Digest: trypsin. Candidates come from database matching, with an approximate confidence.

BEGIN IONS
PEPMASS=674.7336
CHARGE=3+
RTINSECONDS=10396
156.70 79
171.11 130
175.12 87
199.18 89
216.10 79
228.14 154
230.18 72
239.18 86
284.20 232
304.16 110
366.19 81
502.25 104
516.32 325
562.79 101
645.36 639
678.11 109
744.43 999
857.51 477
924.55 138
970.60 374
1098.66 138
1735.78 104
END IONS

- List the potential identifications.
  GLLLEEGIVQLLVEVLER
P(correct): 99%

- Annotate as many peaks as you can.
  175.12 -> y1, 304.16 -> y2, 516.32 -> y4, 645.36 -> y5, 744.43 -> y6, 857.51 -> y7, 970.60 -> y8, 1098.66 -> y9, 171.11 -> b2, 284.20 -> b3, 924.55 -> b9, 228.14 -> VQ internal

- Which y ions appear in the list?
  y1, y2, y4, y5, y6, y7, y8 and y9.

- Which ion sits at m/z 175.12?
  m/z 175.12 corresponds to y1, i.e. the last residue (R), charge 1+.

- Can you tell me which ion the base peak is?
  Identity of m/z 744.43: y6 - the last 6 residues (VEVLER), charge 1+.